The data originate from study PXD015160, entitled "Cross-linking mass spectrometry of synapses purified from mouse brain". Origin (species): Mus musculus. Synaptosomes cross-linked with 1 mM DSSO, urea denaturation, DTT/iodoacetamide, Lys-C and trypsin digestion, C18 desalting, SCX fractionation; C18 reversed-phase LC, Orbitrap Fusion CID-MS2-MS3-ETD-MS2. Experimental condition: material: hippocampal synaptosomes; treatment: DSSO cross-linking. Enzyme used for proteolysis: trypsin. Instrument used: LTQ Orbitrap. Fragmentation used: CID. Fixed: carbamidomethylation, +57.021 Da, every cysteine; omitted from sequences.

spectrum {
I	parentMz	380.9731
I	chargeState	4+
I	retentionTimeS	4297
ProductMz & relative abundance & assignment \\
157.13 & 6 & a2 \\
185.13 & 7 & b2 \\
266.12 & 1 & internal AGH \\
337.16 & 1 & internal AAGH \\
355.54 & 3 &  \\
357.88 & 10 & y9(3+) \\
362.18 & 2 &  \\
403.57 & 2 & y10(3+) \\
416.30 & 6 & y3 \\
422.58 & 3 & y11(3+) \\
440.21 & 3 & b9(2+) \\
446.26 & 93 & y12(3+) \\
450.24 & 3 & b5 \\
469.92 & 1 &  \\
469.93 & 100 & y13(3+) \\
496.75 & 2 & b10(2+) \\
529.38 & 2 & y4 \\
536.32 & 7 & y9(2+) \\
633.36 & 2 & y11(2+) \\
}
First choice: IAAGHPSMNLLLRK
Est. probability: 99%
Molecular formula: C67H117N21O17S; Mass error: -1.6 ppm; Protein: Isocitrate dehydrogenase [NAD] subunit alpha, mitochondrial (Idh3a, Q9D6R2); Precursor neutral mass: 1519.863 Da; Specificity: one end was not made by the enzyme; Residues the ladder does not order: P6-N9, L12-K14